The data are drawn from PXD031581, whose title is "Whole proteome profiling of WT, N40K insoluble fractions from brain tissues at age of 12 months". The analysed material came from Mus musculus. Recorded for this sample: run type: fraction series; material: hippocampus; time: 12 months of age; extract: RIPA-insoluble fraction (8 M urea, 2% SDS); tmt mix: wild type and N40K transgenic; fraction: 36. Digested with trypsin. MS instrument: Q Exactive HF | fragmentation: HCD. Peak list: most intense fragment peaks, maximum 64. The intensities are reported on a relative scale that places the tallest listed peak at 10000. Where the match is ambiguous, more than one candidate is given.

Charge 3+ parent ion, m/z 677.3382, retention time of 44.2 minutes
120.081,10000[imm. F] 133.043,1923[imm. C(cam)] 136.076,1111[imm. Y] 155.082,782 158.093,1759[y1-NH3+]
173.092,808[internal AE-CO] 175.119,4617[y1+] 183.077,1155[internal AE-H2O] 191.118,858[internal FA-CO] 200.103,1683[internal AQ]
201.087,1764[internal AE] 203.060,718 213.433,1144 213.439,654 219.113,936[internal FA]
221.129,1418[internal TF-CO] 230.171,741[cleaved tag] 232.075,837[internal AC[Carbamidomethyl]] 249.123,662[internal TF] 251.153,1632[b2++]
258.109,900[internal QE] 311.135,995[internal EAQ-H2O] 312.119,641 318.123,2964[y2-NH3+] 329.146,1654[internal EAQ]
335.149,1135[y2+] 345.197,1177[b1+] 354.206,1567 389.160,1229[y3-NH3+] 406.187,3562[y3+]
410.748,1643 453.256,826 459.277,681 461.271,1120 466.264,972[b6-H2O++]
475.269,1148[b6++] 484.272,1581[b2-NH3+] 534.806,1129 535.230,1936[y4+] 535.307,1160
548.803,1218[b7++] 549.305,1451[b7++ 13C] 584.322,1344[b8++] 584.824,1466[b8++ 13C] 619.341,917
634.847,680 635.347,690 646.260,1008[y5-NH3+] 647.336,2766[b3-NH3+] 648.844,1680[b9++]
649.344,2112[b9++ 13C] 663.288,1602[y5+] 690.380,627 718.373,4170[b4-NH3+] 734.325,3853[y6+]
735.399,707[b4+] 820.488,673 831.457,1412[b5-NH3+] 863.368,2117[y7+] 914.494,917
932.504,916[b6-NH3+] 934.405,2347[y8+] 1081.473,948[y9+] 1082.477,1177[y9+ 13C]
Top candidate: [TMT6plex]-DRYALTFAEAQEAC[Carbamidomethyl]R
Est. probability: 0.99
Mods: a TMT 6/10/11-plex tag on the N-terminus and carbamidomethylation on C14
Calculated monoisotopic mass: 2028.9890 Da
Precursor mass error: +1.8 ppm
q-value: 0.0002
Precursor neutral mass: 2028.993 Da
Stretches of unproven order: Y3-A4, L5-T6